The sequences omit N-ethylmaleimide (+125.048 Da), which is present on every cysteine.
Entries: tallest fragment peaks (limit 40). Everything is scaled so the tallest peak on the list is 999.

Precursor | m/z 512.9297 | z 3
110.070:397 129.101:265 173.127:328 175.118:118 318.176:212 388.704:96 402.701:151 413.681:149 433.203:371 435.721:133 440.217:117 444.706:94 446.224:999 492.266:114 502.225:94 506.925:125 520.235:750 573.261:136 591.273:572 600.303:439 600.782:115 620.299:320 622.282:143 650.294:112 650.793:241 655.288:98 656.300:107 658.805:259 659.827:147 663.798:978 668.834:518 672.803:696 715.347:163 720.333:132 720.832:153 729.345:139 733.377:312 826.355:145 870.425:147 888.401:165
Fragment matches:
175.118  y1
620.299  y5
733.377  y6
870.425  y7
435.721  y7^2
492.266  y8^2
600.303  y10^2
668.834  y11^2
446.224  y11^3
402.701  b7^2
659.827  y11-18^2
173.127  a2
506.925  p-18^3
110.070  imm H
Match: SLHSELHLNETTR, probability 99%
PTMs: none; Molecular formula: C64H105N21O23; Calculated monoisotopic mass: 1535.7692 Da; Explained intensity: 40%; Measured neutral mass: 1535.767 Da; Termini: one end was not made by the enzyme; Order not shown by the fragments: S1-L2, S4-E5, N9-T12

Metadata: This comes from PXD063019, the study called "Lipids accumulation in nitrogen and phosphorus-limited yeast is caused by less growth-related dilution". The study's record names Yarrowia lipolytica and Rhodotorula toruloides. Experimental condition: strain: IFO0880; material: cells; method: label-free data-dependent acquisition, Orbitrap Fusion Lumos. The digest was prepared with trypsin. Acquired with HCD fragmentation.